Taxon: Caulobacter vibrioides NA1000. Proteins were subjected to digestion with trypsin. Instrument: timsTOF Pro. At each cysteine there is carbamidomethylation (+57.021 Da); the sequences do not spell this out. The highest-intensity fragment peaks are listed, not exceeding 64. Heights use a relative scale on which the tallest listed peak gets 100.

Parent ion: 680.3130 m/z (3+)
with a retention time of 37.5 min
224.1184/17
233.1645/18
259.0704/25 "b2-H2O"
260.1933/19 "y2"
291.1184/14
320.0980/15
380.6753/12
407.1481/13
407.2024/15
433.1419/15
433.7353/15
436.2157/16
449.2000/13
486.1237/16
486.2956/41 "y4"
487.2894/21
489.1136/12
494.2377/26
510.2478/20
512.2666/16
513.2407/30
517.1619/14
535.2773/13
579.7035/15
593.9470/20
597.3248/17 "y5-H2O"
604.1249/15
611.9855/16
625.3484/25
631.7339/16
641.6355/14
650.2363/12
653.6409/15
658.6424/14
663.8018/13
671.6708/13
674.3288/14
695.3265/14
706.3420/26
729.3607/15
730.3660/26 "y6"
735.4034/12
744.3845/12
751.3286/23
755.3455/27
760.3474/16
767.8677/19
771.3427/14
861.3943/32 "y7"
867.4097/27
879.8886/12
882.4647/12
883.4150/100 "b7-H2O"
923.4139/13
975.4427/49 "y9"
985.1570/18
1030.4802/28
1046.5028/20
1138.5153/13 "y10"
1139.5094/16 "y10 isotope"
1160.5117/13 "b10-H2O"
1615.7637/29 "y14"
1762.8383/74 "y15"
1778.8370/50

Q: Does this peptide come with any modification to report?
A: Modified: yes (oxidation on M2).

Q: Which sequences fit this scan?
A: EM[+15.9949]FLNHLYGGMDEPELK
ID confidence: 99%

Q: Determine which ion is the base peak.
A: It is b7-H2O at m/z 883.4150: the first 7 residues (EMFLNHL), charge 1+ after loss of water.

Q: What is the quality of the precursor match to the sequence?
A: The expected m/z is 680.3131, making the error -0.2 ppm.